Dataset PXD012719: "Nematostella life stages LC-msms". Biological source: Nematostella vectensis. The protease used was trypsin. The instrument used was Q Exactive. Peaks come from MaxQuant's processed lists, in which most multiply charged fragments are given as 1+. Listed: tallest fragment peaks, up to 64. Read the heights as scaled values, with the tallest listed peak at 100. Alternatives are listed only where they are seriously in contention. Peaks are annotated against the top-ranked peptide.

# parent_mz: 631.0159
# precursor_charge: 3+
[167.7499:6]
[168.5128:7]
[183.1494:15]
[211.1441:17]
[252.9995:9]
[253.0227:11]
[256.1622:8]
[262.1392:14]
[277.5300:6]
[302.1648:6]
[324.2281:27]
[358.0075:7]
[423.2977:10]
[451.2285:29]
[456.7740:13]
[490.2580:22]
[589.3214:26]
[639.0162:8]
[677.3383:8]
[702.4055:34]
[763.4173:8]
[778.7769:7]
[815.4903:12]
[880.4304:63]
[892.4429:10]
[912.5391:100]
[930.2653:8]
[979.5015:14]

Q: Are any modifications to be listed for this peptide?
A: No, nothing to report.

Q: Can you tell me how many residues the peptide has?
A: It has 17 residues.

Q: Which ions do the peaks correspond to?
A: 183.1494 internal-PL-28; 211.1441 internal-PL; 262.1392 y2; 324.2281 internal-PLL; 423.2977 internal-VPLL; 451.2285 b4; 456.7740 y8(2+); 490.2580 y4; 589.3214 y5; 677.3383 b6-18; 702.4055 y6; 815.4903 y7; 880.4304 b8; 912.5391 y8; 979.5015 b9

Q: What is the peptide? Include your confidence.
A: ELHAPFGQVPLLVIDDK, probability 0.99

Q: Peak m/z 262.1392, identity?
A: You are looking at y2 at m/z 262.1392, which corresponds to the last 2 residues (DK), charge 1+.